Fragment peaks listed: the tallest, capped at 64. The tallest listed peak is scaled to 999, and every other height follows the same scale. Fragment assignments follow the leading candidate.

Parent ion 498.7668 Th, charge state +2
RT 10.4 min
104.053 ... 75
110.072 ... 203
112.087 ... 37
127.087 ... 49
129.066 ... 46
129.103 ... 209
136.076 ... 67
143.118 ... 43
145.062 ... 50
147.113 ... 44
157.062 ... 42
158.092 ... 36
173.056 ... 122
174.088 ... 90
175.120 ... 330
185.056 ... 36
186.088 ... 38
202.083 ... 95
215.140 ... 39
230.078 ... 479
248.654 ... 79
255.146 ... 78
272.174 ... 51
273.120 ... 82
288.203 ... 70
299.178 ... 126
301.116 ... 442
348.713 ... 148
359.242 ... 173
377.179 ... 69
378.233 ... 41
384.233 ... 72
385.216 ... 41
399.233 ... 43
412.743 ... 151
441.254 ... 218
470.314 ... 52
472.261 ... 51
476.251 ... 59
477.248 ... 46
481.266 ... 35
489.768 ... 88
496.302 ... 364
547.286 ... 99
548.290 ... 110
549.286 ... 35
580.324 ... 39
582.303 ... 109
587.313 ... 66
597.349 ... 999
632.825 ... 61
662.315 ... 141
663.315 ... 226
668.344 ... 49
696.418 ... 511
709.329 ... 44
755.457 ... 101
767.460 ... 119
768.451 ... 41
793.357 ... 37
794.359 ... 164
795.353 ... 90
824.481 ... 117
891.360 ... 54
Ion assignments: {"y1": 175.12, "y2": 288.20, "y3": 359.24, "y4": 496.30, "y5": 597.35, "y5^2": 299.18, "y6": 696.42, "y6^2": 348.71, "y7": 767.46, "y7^2": 384.23, "y8": 824.48, "y8^2": 412.74, "y9^2": 441.25, "b2": 173.06, "b3": 230.08, "b4": 301.12, "b8": 709.33, "y1-17": 158.09, "y5-17": 580.32, "a2": 145.06, "a3": 202.08, "a4": 273.12, "int. GA": 129.07, "int. GGA": 186.09, "imm(H)": 110.07, "imm(R-17)": 112.09}
Hits:
1. DGGAVTHALR - 0.99
Mods: none
Mass error: +4.2 ppm
Backbone bonds with an ion: 9 of 9
From protein: Cobyrinate a,c-diamide synthase (cobB-1, Q72F13)
Protein positions: 403-412
Species: Nitratidesulfovibrio vulgaris
Neutral mass: 995.519 Da
Order taken from the database: none
Probably mixed in: NSMDAVSDR (2+), giving y3 377.18, y4 476.25, y5 547.29, y6 662.32, y7 793.36

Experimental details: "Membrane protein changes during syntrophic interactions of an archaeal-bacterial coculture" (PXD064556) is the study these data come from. The study's record names Nitratidesulfovibrio vulgaris str. Hildenborough and Methanococcus maripaludis S2. The digest was prepared with trypsin. Peptides were fragmented with HCD and the spectra were recorded on Orbitrap Exploris 480.